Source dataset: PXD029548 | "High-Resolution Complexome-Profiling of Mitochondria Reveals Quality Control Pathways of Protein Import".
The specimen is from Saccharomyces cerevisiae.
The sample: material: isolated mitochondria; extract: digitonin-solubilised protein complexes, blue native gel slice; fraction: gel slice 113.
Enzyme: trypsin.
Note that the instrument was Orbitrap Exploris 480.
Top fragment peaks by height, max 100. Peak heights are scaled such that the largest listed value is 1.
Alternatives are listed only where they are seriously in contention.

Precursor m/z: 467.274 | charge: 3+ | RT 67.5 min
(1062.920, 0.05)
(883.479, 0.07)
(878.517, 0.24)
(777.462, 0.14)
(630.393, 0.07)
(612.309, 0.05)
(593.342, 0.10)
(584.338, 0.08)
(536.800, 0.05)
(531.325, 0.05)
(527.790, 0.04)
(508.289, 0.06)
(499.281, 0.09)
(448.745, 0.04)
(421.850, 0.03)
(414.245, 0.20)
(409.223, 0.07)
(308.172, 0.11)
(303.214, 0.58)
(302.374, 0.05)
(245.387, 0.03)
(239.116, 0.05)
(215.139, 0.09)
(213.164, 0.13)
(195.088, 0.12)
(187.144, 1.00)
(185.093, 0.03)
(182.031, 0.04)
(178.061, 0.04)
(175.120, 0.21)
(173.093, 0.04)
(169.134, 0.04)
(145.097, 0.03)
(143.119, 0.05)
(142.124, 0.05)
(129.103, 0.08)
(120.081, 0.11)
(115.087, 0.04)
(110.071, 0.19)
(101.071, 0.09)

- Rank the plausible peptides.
  * TILGHTFVLDKR (very high)

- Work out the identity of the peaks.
  110.071 [imm(H)] | 120.081 [imm(F)] | 175.120 [y1] | 187.144 [a2] | 195.088 [int. GH] | 215.139 [b2] | 239.116 [int. HT] | 303.214 [y2] | 308.172 [int. LGH] | 409.223 [int. LGHT] | 499.281 [y8-H2O++] | 508.289 [y8++] | 527.790 [y9-H2O++] | 531.325 [y4] | 536.800 [y9++] | 584.338 [y10-H2O++] | 593.342 [y10++] | 630.393 [y5] | 777.462 [y6] | 878.517 [y7]

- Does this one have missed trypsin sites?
  1 skipped, after K11.

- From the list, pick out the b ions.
  b2.

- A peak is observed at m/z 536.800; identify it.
  m/z 536.800 is identified as y9++, representing the last 9 residues (GHTFVLDKR), charge 2+.

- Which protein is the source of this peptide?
  Sorting assembly machinery 50 kDa subunit (SAM50, P53969), residues 276 to 287.